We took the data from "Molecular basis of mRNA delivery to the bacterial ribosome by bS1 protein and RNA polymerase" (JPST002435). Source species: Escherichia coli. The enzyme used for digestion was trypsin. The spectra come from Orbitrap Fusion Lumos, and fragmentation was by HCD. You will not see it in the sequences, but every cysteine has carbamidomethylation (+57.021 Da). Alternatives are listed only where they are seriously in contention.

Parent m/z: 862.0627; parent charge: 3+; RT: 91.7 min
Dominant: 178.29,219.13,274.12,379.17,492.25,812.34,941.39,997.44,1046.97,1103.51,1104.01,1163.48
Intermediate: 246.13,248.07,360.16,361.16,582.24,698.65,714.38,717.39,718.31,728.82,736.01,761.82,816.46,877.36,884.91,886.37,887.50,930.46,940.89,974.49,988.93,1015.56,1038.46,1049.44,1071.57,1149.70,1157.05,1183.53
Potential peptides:
- YAEAQHDAYNPFDTEQLVICSL	90%
Mods: only the fixed ones; Molecular formula: C114H166N28O39S; Mass error: +2.9 ppm; Intensity explained: 74%; Backbone bonds with an ion: 10 of 21; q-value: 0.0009; Protein: RNA polymerase-associated protein RapA (rapA, P60241); Measured neutral mass: 2583.166 Da; Peptide ends: one end was not made by the enzyme; Stretches of unproven order: Y1-A8, P11-D13, E15-Q16, S21-L22
Peak labels: 219.13 is y(2), 379.17 is y(3), 492.25 is y(4), 886.37 is b(8), 1049.44 is b(9), 1163.48 is b(10), 582.24 is b(10)^2, 761.82 is b(13)^2, 812.34 is b(14)^2, 940.89 is b(16)^2, 997.44 is b(17)^2, 1046.97 is b(18)^2, 1103.51 is b(19)^2, 1183.53 is b(20)^2, 361.16 is y(3)-H2O, 988.93 is b(17)-NH3^2, 1038.46 is b(18)-NH3^2, 246.13 is IC-CO internal, 248.07 is CS internal, 274.12 is IC internal, 360.16 is PFD internal, 718.31 is PFDTEQ internal, 941.39 is b(16)^2 M+1, 1104.01 is b(19)^2 M+1